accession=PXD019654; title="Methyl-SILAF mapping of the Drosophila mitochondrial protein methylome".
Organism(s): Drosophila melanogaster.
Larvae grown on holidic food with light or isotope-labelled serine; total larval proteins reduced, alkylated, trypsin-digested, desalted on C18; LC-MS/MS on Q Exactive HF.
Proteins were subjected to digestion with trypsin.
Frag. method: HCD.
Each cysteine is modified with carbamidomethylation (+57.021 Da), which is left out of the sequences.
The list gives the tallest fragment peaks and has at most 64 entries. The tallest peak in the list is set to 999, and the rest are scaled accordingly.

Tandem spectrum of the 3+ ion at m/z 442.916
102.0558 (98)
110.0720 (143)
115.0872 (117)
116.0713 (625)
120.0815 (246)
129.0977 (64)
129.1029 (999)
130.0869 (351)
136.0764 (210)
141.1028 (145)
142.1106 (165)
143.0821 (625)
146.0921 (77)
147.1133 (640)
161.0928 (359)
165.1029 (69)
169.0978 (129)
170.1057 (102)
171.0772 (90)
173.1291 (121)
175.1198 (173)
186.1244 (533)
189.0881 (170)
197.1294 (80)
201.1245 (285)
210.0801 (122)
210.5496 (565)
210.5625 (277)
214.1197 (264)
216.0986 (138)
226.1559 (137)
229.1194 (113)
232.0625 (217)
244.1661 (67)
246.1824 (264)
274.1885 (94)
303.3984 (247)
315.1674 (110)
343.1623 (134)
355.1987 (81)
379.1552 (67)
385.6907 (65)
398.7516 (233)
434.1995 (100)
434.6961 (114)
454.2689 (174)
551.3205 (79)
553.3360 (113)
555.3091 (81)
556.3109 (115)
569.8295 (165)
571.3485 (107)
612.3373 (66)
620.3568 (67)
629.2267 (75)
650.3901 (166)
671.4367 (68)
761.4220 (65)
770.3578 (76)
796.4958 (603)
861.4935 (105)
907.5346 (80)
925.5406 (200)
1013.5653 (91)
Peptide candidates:
1) STNVEPKEPVVK - 99%
Mods: none; Molecular formula: C58H99N15O20; Bonds covered: 8 of 11; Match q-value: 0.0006; Cleavage: one end was not made by the enzyme
Fragment assignments:
102.0558 (98) (Imm-E)
110.0720 (143) (unknown)
115.0872 (117) (unknown)
116.0713 (625) (unknown)
120.0815 (246) (unknown)
129.0977 (64) (unknown)
129.1029 (999) (y1-H2O)
130.0869 (351) (y1-NH3)
136.0764 (210) (unknown)
141.1028 (145) (unknown)
142.1106 (165) (unknown)
143.0821 (625) (unknown)
146.0921 (77) (unknown)
147.1133 (640) (y1)
161.0928 (359) (a2)
165.1029 (69) (unknown)
169.0978 (129) (unknown)
170.1057 (102) (unknown)
171.0772 (90) (b2-H2O)
173.1291 (121) (y3^2)
175.1198 (173) (unknown)
186.1244 (533) (unknown)
189.0881 (170) (b2)
197.1294 (80) (unknown)
201.1245 (285) (unknown)
210.0801 (122) (unknown)
210.5496 (565) (unknown)
210.5625 (277) (unknown)
214.1197 (264) (unknown)
216.0986 (138) (unknown)
226.1559 (137) (unknown)
229.1194 (113) (unknown)
232.0625 (217) (unknown)
244.1661 (67) (unknown)
246.1824 (264) (y2)
274.1885 (94) (unknown)
303.3984 (247) (unknown)
315.1674 (110) (int TNV)
343.1623 (134) (int NVE)
355.1987 (81) (int EPK)
379.1552 (67) (unknown)
385.6907 (65) (unknown)
398.7516 (233) (y7^2)
434.1995 (100) (unknown)
434.6961 (114) (unknown)
454.2689 (174) (y8-H2O^2)
551.3205 (79) (int PKEPV)
553.3360 (113) (y5-H2O)
555.3091 (81) (unknown)
556.3109 (115) (unknown)
569.8295 (165) (y10^2)
571.3485 (107) (y5)
612.3373 (66) (unknown)
620.3568 (67) (y11^2)
629.2267 (75) (unknown)
650.3901 (166) (int PKEPVV)
671.4367 (68) (unknown)
761.4220 (65) (unknown)
770.3578 (76) (unknown)
796.4958 (603) (y7)
861.4935 (105) (unknown)
907.5346 (80) (y8-H2O)
925.5406 (200) (y8)
1013.5653 (91) (unknown)